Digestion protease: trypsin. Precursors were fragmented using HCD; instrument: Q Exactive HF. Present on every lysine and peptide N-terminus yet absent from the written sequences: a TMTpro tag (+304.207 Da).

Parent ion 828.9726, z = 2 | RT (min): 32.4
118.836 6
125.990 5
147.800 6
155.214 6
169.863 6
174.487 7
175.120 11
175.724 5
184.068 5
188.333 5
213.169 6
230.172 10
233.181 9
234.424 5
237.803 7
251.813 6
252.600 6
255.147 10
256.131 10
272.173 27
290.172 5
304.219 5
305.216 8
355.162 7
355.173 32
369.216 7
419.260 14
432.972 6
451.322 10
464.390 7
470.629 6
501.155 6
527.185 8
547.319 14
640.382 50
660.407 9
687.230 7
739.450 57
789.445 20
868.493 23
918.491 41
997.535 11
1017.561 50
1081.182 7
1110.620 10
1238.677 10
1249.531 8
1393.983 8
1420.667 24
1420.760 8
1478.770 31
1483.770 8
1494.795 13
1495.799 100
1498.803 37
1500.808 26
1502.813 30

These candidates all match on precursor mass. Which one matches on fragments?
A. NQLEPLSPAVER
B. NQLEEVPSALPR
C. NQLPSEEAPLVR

NQLEEVPSALPR, option B. Count of matched b and y ions: 9 for A, 14 for B and 7 for C.

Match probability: 0.99
Fragment annotation:
y1	175.12
y2-NH3	255.15
internal-PSA	256.13
y2	272.17
whole tag	305.22
internal-PSAL	369.22
b1	419.26
b2	547.32
y6	640.38
b3	660.41
y7	739.45
b4	789.45
y8	868.49
b5	918.49
y9	997.54
b6	1017.56
y10	1110.62
y11	1238.68